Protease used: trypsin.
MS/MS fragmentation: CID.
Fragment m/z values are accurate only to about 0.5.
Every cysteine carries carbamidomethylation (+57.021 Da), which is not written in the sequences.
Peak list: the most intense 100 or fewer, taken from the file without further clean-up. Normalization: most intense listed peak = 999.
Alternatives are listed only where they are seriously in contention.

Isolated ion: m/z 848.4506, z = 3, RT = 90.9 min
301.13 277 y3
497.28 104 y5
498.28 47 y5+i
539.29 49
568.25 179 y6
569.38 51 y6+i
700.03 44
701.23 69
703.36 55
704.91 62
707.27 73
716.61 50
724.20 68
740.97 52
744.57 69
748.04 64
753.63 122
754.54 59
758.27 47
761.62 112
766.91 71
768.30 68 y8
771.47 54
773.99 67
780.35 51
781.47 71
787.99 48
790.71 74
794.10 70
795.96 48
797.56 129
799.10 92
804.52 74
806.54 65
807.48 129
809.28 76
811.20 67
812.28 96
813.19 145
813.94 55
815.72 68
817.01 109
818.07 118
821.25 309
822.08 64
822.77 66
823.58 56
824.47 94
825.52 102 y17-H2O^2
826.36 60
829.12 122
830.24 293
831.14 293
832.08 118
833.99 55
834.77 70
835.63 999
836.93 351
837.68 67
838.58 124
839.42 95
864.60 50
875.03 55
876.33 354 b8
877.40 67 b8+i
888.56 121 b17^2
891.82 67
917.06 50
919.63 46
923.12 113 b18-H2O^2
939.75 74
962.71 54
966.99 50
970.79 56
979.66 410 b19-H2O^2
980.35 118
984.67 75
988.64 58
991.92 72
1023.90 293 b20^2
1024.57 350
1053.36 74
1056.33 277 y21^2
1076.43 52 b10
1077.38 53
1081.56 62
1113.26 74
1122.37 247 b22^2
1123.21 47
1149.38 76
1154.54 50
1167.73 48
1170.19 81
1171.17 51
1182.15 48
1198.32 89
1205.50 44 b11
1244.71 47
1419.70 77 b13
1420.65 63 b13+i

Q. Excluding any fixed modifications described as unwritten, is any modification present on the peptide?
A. None.

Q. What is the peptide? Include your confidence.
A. TTMVPAFQSLETIAGEVSIAPVPGK [0.99]

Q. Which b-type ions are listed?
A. b8, b10, b11, b13, b17, b20 and b22.